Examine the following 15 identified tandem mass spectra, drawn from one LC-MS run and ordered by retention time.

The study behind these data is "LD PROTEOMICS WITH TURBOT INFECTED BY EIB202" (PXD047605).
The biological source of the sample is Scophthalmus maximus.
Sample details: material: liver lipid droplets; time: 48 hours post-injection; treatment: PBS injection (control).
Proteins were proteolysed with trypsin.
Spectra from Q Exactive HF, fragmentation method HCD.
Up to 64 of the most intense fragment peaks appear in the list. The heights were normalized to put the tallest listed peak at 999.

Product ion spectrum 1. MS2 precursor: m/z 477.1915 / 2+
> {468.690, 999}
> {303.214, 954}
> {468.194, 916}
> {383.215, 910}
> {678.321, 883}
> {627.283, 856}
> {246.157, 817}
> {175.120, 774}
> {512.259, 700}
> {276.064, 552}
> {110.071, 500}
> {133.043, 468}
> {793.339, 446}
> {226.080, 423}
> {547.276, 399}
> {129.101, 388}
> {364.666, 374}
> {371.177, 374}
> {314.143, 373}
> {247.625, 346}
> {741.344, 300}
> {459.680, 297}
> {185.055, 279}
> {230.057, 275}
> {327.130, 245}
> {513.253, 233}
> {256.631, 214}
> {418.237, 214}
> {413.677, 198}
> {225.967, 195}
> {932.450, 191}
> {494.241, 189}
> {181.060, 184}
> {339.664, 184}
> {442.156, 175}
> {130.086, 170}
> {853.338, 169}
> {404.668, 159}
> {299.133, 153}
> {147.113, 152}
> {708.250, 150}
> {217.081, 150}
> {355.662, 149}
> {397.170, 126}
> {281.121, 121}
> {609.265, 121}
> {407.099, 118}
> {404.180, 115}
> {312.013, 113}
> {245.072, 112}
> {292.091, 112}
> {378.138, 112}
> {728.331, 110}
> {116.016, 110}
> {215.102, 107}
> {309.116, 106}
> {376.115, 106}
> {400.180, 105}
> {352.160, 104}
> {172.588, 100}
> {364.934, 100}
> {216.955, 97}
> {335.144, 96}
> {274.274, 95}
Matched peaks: y1+ 175.120, y2+ 303.214, y3+ 418.237, y4+ 547.276, y5+ 678.321, y5++ 339.664, y6+ 793.339, b2+ 276.064, b3+ 407.099, a1+ 133.043, precursor-H2O++ 468.194, precursor-NH3++ 468.690, internal-DME 376.115
Candidates, best first:
- C(cam)DMEDKR	0.90
PTMs: carbamidomethylation on C1; Elemental formula: C35H60N12O15S2; Monoisotopic mass: 952.3743 Da; Precursor mass error: -6.1 ppm

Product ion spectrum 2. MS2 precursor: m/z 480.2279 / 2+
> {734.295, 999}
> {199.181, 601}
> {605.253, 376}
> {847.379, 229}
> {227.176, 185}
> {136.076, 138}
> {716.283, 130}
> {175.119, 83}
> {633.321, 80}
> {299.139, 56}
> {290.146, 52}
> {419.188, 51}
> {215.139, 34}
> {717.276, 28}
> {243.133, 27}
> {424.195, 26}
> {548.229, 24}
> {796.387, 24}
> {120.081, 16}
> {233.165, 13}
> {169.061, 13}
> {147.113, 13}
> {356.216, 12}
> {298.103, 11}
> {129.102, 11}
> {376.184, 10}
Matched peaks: y1+ 147.113, y3+ 376.184, y6+ 633.321, y7+ 796.387, y1-H2O+ 129.102, a2+ 299.139, immonium Y 136.076
Candidates, best first:
- YYGSLNDK	0.90
PTMs: none; Elemental formula: C43H62N10O15; Monoisotopic mass: 958.4396 Da; Precursor mass error: +1.7 ppm
Probable second peptide in the scan: LLEGEEDR/2 at m/z 480.74, with y1+ 175.119, b2+ 227.176, y2+ 290.146, b3+ 356.216, y3+ 419.188, y4+ 548.229, y5+ 605.253, y6+ 734.295, y7+ 847.379

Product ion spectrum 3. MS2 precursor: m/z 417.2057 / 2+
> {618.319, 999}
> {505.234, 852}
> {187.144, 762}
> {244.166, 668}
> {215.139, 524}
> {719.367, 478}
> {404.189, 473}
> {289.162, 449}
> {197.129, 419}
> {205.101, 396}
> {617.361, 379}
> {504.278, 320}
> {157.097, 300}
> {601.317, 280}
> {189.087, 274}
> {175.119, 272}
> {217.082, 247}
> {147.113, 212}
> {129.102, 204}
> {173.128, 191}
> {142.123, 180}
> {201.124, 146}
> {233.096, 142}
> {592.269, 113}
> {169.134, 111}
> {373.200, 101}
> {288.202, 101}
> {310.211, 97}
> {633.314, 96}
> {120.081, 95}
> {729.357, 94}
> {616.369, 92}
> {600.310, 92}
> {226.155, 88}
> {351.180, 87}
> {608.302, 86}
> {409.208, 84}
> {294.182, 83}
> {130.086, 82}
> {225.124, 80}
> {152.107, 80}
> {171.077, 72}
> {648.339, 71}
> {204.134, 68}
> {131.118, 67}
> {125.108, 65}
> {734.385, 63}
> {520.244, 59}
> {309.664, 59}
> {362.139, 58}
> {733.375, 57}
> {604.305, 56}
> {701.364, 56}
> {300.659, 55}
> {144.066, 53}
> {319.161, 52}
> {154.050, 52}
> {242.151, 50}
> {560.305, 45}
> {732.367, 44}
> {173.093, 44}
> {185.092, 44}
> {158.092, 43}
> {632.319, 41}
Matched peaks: y1+ 147.113, y2+ 244.166, y5+ 601.317, y6+ 732.367, b2+ 233.096, b3+ 362.139, y1-H2O+ 129.102, y1-NH3+ 130.086, y2-H2O+ 226.155, a2+ 205.101
Candidates, best first:
- TMEIDPK	0.99
PTMs: none; Elemental formula: C35H60N8O13S; Monoisotopic mass: 832.4001 Da; Precursor mass error: -3.8 ppm

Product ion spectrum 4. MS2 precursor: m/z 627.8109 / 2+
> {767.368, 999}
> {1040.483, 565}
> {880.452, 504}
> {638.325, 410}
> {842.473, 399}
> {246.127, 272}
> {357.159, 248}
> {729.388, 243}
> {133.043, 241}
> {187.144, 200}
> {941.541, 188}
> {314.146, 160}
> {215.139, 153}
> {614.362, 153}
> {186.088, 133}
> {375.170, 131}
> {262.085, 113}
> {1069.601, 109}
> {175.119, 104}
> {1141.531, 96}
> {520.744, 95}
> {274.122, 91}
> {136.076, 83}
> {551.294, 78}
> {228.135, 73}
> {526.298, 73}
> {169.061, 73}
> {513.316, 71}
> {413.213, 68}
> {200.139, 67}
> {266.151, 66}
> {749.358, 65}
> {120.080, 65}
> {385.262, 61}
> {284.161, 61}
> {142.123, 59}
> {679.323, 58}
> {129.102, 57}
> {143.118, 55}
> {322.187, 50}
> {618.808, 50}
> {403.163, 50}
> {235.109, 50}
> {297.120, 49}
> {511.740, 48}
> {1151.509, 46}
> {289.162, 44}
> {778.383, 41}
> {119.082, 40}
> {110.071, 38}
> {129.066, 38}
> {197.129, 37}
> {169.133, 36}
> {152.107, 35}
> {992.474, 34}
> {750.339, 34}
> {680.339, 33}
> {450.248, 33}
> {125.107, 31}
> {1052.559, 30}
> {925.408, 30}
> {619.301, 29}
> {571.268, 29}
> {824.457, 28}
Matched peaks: y1+ 175.119, y2+ 322.187, y3+ 450.248, y4+ 551.294, y5+ 638.325, y6+ 767.368, y7+ 880.452, y8+ 1040.483, y8++ 520.744, y9+ 1141.531, y9++ 571.268, b2+ 215.139, b3+ 375.170, y6-H2O+ 749.358, y6-NH3+ 750.339, y8-H2O++ 511.740, b2-H2O+ 197.129, b3-H2O+ 357.159, a2+ 187.144, precursor-H2O++ 618.808, precursor-NH3++ 619.301, internal-C(cam)I-CO 246.127, internal-TC(cam) 262.085, internal-C(cam)I 274.122, internal-C(cam)IE 403.163, immonium F 120.080, immonium C(cam) 133.043
Candidates, best first:
- LTC(cam)IESTQFR	0.99
PTMs: carbamidomethylation on C3; Elemental formula: C53H87N15O18S; Monoisotopic mass: 1253.6074 Da; Precursor mass error: -0.1 ppm
Probable second peptide in the scan: GQQVLDTGAPIR/2 at m/z 627.84, with b2+ 186.088, b3+ 314.146, b4+ 413.213, y5+ 513.316, b5+ 526.298, y6+ 614.362, y7+ 729.388, y8+ 842.473, y9+ 941.541, y10+ 1069.601

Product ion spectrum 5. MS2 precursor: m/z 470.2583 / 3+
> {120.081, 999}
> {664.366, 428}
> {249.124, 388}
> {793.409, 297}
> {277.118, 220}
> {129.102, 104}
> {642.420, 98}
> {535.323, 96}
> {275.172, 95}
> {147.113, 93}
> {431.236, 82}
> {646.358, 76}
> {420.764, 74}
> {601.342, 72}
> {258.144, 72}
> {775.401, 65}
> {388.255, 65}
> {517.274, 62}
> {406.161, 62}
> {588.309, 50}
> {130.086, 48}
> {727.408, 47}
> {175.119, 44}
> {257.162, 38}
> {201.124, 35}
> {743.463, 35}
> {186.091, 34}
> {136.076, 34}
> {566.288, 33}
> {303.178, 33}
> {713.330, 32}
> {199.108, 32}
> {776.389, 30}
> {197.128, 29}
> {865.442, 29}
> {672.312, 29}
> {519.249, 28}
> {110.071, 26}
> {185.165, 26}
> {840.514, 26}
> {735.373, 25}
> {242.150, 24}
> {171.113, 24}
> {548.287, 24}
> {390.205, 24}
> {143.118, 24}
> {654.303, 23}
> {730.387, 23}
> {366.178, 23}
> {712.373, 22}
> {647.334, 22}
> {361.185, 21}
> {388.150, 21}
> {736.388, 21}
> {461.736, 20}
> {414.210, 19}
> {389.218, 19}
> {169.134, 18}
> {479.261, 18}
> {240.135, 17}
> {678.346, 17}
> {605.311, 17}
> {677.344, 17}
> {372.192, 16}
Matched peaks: y1+ 175.119, y2+ 303.178, y3+ 431.236, y5+ 601.342, y6+ 730.387, b3+ 366.178, b4+ 479.261, b4++ 240.135, b5+ 566.288, b8+ 865.442, y3-NH3+ 414.210, y6-H2O+ 712.373, b5-H2O+ 548.287, a2+ 201.124, immonium H 110.071
Candidates, best first:
- VEHLSLEGLQQR	0.90
PTMs: none; Elemental formula: C60H101N19O20; Monoisotopic mass: 1407.7470 Da; Precursor mass error: +4.3 ppm
Probable second peptide in the scan: FEEFLQK/2 at m/z 470.74, with y1+ 147.113, y2+ 275.172, b2+ 277.118, y3+ 388.255, b3+ 406.161, y4+ 535.323, y5+ 664.366, y6+ 793.409

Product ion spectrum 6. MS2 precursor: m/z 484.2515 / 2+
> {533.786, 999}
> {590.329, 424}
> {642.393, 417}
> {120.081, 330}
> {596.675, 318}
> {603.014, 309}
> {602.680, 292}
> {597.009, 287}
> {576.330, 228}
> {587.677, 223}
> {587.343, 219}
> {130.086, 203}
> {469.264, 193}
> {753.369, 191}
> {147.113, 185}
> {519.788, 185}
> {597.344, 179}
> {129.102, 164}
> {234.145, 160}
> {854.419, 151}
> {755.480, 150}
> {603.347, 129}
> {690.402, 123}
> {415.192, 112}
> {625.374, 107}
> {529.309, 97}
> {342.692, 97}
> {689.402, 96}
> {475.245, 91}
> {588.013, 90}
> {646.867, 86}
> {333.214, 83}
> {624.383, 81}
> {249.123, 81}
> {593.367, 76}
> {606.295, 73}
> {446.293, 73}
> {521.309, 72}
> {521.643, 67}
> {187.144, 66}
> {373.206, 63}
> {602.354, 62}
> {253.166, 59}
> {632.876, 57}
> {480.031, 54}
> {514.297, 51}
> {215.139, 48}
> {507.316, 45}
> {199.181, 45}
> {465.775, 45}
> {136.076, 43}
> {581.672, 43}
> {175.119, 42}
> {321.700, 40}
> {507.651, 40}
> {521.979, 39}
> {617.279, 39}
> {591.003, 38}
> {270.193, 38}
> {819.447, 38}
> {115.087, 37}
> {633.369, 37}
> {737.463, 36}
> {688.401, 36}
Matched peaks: y1+ 147.113, y2+ 234.145, y3+ 333.214, y4+ 446.293, y5+ 593.367, y1-H2O+ 129.102, y1-NH3+ 130.086, y4-NH3++ 215.139, b5-H2O+ 617.279, precursor-H2O++ 475.245, immonium F 120.081
Candidates, best first:
- QDMFIVSK	0.99
PTMs: none; Elemental formula: C43H70N10O13S; Monoisotopic mass: 966.4845 Da; Precursor mass error: +4.1 ppm
Probable second peptide in the scan: REELRPVGELILRPEK/4 at m/z 484.28, with y3+ 373.206, b3+ 415.192, y4+ 529.309, y5+ 642.393, y6+ 755.480

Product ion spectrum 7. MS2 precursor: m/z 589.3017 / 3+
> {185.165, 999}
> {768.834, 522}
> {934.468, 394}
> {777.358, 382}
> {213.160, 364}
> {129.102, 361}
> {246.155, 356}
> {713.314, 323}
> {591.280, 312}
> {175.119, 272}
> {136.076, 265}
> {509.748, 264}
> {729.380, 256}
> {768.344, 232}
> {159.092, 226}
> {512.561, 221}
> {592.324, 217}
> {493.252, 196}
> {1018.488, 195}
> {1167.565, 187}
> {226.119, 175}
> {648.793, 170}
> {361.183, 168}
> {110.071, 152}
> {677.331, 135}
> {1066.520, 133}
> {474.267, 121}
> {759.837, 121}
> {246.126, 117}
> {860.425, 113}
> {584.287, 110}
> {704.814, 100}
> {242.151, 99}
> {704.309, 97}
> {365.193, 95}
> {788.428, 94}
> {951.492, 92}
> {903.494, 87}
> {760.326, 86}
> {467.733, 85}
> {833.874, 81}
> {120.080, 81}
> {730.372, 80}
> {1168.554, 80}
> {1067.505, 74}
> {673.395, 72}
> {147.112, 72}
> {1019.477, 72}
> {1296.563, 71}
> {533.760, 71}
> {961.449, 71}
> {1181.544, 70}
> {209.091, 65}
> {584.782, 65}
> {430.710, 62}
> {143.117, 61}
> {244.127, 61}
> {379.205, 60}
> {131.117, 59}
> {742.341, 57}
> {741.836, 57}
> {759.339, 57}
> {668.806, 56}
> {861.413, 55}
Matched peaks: y1+ 175.119, y5+ 673.395, y6+ 788.428, y7+ 951.492, y8+ 1066.520, y8++ 533.760, y9+ 1167.565, y9++ 584.287, y10++ 677.331, y12++ 777.358, b2+ 213.160, y7-NH3+ 934.468, y7-NH3++ 467.733, y10-NH3++ 668.806, a2+ 185.165, immonium Y 136.076, immonium W 159.092
Candidates, best first:
- IVAEWTDYDQEIKR	0.90
PTMs: none; Elemental formula: C79H120N20O26; Monoisotopic mass: 1764.8683 Da; Precursor mass error: +8.5 ppm

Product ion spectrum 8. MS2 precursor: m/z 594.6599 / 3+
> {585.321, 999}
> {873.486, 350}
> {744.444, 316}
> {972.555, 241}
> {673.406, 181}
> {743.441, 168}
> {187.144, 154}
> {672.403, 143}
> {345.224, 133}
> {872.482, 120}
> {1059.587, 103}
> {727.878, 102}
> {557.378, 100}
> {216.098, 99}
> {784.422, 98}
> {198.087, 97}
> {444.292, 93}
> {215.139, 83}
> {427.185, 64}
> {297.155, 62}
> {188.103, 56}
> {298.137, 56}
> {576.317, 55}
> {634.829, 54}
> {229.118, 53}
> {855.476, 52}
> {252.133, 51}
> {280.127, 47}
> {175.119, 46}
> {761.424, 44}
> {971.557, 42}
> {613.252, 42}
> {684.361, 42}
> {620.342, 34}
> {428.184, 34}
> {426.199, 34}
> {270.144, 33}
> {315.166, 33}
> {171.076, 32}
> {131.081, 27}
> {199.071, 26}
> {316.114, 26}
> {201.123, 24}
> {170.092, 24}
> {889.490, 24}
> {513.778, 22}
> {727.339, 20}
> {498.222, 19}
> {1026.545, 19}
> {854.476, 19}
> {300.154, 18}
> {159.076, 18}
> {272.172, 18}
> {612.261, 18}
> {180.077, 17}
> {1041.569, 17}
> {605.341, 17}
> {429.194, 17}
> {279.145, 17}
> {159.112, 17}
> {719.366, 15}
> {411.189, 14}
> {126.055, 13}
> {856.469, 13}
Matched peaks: y1+ 175.119, y2+ 272.172, y5+ 605.341, y7+ 761.424, y8+ 889.490, y9+ 1026.545, y9++ 513.778, y12++ 634.829, y13++ 684.361, y14++ 727.878, y15++ 784.422, b2+ 215.139, y14-NH3++ 719.366, a2+ 187.144
Candidates, best first:
- TLISVGGQHQGVYGLPR	0.90
PTMs: none; Elemental formula: C79H128N24O23; Monoisotopic mass: 1780.9584 Da; Precursor mass error: -0.3 ppm
Probable second peptide in the scan: QSVEADIVGLR/2 at m/z 593.82, with b2+ 216.098, b3+ 315.166, y3+ 345.224, y4+ 444.292, y5+ 557.378, y6+ 672.403, y7+ 743.441, y8+ 872.482, y9+ 971.557

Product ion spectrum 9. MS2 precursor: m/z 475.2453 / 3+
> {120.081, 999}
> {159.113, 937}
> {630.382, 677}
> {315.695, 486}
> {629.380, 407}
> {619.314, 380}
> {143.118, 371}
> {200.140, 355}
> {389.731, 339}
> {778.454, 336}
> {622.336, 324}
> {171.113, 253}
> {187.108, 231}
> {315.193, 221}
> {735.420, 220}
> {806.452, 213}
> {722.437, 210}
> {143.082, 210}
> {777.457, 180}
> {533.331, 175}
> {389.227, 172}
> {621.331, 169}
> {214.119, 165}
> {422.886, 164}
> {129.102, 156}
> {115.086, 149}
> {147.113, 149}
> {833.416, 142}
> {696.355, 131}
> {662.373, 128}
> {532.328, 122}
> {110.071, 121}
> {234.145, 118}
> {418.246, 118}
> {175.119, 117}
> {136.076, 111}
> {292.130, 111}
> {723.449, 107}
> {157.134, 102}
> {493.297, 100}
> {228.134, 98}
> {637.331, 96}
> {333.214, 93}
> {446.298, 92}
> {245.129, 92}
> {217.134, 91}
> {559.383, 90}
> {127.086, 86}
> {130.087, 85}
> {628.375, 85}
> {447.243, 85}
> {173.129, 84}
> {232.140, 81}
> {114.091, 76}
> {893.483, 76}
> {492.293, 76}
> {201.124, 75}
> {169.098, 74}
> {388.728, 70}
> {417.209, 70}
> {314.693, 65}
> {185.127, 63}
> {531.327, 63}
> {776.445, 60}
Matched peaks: y1+ 147.113, y2+ 234.145, y3+ 333.214, y6+ 696.355, y7+ 833.416, y7++ 417.209, y11++ 619.314, b2+ 187.108, y1-H2O+ 129.102, y1-NH3+ 130.087, b2-H2O+ 169.098, a2+ 159.113, internal-SGF 292.130, immonium H 110.071, immonium F 120.081
Candidates, best first:
- SVSGFLHFDTVSK	0.99
PTMs: none; Elemental formula: C65H98N16O20; Monoisotopic mass: 1422.7143 Da; Precursor mass error: -0.2 ppm

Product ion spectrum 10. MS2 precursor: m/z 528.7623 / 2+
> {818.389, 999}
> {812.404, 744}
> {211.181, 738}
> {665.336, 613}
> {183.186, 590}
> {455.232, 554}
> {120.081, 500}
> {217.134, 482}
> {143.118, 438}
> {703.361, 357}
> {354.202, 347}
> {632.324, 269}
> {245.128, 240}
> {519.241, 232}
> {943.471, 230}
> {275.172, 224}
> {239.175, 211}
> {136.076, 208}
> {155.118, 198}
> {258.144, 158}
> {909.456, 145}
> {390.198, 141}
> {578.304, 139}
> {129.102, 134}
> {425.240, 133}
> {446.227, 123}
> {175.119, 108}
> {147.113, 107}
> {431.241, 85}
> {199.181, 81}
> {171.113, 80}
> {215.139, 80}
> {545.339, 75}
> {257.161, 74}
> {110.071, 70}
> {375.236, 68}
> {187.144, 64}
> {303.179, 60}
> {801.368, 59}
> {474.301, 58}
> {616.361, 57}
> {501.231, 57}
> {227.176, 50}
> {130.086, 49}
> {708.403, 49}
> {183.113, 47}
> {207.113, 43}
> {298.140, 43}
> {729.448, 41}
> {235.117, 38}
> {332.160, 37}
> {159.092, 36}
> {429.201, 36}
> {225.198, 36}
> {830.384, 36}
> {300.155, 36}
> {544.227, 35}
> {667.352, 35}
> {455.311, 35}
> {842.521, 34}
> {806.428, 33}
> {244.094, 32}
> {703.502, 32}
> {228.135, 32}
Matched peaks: y1+ 175.119, y3+ 303.179, y5+ 578.304, y6+ 665.336, y7+ 812.404, y8+ 909.456, y8++ 455.232, b2+ 245.128, y8-H2O++ 446.227, a2+ 217.134, internal-PFS 332.160, immonium F 120.081
Candidates, best first:
- FPFSFQGAR	0.90
PTMs: none; Elemental formula: C51H69N13O12; Monoisotopic mass: 1055.5189 Da; Precursor mass error: -8.3 ppm

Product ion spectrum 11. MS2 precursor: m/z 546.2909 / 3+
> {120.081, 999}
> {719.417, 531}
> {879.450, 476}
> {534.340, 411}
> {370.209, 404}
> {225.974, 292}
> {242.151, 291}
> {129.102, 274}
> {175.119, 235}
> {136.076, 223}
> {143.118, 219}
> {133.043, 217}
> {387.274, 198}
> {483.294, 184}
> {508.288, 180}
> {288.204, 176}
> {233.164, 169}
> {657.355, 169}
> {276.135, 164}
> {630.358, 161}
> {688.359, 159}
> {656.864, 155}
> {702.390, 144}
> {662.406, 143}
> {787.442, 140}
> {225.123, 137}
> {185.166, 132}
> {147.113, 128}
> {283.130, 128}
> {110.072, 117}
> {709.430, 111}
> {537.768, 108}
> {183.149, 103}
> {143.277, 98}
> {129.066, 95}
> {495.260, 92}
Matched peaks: y1+ 175.119, y2+ 288.204, y3+ 387.274, y4+ 534.340, y5+ 662.406, y6+ 719.417, y7+ 879.450, b2+ 242.151, b3+ 370.209, b4+ 483.294, b5+ 630.358, y6-NH3+ 702.390, b2-NH3+ 225.123, internal-FQ 276.135, immonium F 120.081, immonium C(cam) 133.043
Candidates, best first:
- LQQLFQC(cam)GQFVIR	0.99
PTMs: carbamidomethylation on C7; Elemental formula: C74H117N21O19S; Monoisotopic mass: 1635.8555 Da; Precursor mass error: -2.8 ppm

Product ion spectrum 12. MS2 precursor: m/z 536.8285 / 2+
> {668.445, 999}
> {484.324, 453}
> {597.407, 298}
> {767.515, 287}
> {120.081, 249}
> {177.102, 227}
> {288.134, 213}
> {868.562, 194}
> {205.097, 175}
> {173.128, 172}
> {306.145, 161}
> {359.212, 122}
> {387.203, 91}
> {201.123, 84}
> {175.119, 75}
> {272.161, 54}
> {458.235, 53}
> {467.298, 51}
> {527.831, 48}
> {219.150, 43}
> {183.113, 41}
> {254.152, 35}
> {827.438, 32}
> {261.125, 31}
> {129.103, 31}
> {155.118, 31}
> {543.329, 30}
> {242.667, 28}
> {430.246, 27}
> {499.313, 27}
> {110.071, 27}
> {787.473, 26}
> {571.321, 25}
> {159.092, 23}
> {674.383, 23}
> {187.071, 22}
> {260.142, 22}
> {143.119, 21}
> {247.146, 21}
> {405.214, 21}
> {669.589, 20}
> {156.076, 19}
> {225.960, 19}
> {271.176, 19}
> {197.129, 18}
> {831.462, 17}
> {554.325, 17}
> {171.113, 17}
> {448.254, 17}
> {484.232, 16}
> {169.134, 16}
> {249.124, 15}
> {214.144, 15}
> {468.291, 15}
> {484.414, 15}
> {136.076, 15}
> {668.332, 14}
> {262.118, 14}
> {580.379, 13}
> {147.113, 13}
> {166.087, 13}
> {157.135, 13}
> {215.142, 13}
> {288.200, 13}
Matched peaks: y1+ 175.119, y2+ 288.200, y4+ 484.324, y5+ 597.407, y6+ 668.445, y7+ 767.515, y8+ 868.562, b2+ 205.097, b3+ 306.145, b4+ 405.214, y2-NH3+ 271.176, y4-NH3+ 467.298, y5-NH3+ 580.379, y9-H2O++ 499.313, b3-H2O+ 288.134, b4-H2O+ 387.203, b5-H2O+ 458.235, b6-H2O+ 571.321, a2+ 177.102, internal-VA-CO 143.119, internal-PV-CO 169.134, internal-VA 171.113, internal-TV-CO 173.128, internal-TV-H2O 183.113, internal-PV 197.129, internal-TV 201.123, internal-FT 249.124, internal-TVA-H2O 254.152, internal-TVA 272.161, immonium F 120.081
Candidates, best first:
- GFTVALPVLR	0.99
PTMs: none; Elemental formula: C51H85N13O12; Monoisotopic mass: 1071.6441 Da; Precursor mass error: -1.5 ppm

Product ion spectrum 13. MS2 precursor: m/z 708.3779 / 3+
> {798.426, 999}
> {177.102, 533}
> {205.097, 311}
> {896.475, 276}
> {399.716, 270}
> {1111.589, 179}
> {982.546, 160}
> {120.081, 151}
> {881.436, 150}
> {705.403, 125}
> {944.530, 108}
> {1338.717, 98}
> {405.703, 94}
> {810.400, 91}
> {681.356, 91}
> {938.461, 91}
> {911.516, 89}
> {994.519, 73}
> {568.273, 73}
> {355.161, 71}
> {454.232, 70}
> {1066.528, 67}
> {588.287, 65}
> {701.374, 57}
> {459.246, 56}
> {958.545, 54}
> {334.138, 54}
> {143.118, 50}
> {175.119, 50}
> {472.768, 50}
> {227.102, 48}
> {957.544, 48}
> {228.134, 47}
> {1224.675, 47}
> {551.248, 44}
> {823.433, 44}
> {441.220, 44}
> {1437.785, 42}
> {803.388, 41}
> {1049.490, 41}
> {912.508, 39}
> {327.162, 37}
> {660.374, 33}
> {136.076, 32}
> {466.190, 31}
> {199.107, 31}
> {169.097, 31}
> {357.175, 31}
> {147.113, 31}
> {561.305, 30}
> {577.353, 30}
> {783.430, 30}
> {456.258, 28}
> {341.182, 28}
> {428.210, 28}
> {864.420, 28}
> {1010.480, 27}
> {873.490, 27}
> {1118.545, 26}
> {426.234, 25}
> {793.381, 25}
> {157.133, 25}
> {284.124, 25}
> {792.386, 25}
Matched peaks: y1+ 147.113, y4+ 561.305, y5+ 660.374, y6+ 823.433, y7+ 938.461, y8+ 1066.528, b6+ 705.403, b8+ 873.490, b9+ 944.530, b9++ 472.768, y8-NH3+ 1049.490, immonium Y 136.076
Candidates, best first:
- VVQHLQPAALQDYVDWLK	0.90
PTMs: none; Elemental formula: C99H151N25O27; Monoisotopic mass: 2122.1211 Da; Precursor mass error: -4.4 ppm
Probable second peptide in the scan: GFEPEGAVNIEAIPLEFHR/3 at m/z 709.03, with y1+ 175.119, b2+ 205.097, b3+ 334.138, y3+ 459.246, y4+ 588.287, y5+ 701.374, y6+ 798.426, y8+ 982.546, y9+ 1111.589, y10+ 1224.675, y11+ 1338.717, y12+ 1437.785

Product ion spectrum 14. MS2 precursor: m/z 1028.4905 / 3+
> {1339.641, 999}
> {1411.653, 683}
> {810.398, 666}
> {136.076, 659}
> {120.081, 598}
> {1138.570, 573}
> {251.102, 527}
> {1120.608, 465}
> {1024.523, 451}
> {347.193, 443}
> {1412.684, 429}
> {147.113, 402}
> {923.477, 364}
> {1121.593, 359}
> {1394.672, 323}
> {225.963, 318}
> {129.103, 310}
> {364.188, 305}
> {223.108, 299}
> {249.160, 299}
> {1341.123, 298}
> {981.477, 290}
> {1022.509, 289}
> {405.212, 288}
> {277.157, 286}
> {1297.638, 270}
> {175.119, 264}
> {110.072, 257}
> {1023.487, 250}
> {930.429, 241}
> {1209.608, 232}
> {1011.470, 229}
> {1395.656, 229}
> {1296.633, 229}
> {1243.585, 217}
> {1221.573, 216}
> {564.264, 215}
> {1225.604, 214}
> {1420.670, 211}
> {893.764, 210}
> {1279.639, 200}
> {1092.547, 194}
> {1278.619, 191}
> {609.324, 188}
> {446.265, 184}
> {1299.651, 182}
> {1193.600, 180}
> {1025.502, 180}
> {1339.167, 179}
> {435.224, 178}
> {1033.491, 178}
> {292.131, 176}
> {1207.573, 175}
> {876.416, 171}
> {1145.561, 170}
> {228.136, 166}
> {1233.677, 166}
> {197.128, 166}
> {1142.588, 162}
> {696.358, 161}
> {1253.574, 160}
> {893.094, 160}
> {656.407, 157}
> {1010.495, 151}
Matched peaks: y1+ 147.113, y3+ 347.193, y4+ 446.265, y5+ 609.324, y6+ 696.358, y7+ 810.398, y8+ 923.477, y9+ 1024.523, y10+ 1138.570, y11+ 1209.608, y12+ 1296.633, y13+ 1411.653, b2+ 251.102, b3+ 364.188, b4+ 435.224, b5+ 564.264, b9+ 981.477, b11+ 1243.585, y1-H2O+ 129.103, y12-H2O+ 1278.619, y12-NH3+ 1279.639, y20-H2O++ 1092.547, a2+ 223.108, internal-IN 228.136, internal-YL-CO 249.160, internal-YL 277.157, immonium F 120.081, immonium Y 136.076, y12+ isotope 1297.638
Candidates, best first:
- SYLAEGFNVDFTNTIDSANTINSYVAEK	0.99
PTMs: none; Elemental formula: C136H203N33O49; Monoisotopic mass: 3082.4407 Da; Precursor mass error: +2.9 ppm

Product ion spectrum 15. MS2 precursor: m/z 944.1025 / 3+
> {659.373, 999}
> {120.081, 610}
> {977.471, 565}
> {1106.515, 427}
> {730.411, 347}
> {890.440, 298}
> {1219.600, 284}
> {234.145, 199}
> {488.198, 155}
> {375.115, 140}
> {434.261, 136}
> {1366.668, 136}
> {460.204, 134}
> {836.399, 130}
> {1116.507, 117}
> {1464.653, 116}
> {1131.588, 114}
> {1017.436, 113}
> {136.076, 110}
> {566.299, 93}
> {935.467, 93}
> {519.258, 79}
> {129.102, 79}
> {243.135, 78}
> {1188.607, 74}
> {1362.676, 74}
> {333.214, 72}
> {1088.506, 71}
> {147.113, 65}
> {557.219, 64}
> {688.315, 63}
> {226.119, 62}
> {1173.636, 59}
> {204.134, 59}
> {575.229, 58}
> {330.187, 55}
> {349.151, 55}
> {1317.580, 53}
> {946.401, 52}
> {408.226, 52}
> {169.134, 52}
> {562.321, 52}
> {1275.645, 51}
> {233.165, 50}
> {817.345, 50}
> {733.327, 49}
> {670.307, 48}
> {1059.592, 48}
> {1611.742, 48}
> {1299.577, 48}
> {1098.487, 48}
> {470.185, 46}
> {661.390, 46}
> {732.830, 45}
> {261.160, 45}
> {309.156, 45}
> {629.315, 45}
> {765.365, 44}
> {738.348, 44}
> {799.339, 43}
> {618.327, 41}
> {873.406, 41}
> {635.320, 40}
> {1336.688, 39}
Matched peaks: y1+ 147.113, y2+ 234.145, y3+ 333.214, y4+ 434.261, y6+ 562.321, y7+ 659.373, y7++ 330.187, y8+ 730.411, y9+ 890.440, y10+ 977.471, y11+ 1106.515, y12+ 1219.600, y13+ 1366.668, b4+ 375.115, b5+ 488.198, b6+ 575.229, b7+ 688.315, b9+ 946.401, b10+ 1017.436, b11+ 1116.507, b13+ 1317.580, b14+ 1464.653, y1-H2O+ 129.102, y9-NH3+ 873.406, y11-H2O+ 1088.506, b5-H2O+ 470.185, b6-H2O+ 557.219, b7-H2O+ 670.307, b11-H2O+ 1098.487, b13-H2O+ 1299.577, a5+ 460.204, internal-APG 226.119, internal-FL-CO 233.165, internal-LE 243.135, internal-FL 261.160, internal-SNF 349.151, internal-FFL 408.226, immonium F 120.081
Candidates, best first:
- GSDDISLEEAVSNFFLESC(cam)APGATVSK	0.90
PTMs: carbamidomethylation on C19; Elemental formula: C121H188N30O46S; Monoisotopic mass: 2829.3015 Da; Precursor mass error: -5.6 ppm
Probable second peptide in the scan: DKPFFPTLINYMSSGPVVAM(ox)VWEGK/3 at m/z 943.80, with y2+ 204.134, y4+ 519.258, y5+ 618.327, b5+ 635.320, y6+ 765.365, y7+ 836.399, y8+ 935.467, b9+ 1059.592, y10+ 1131.588, b10+ 1173.636, y11+ 1188.607, y12+ 1275.645, b11+ 1336.688, y13+ 1362.676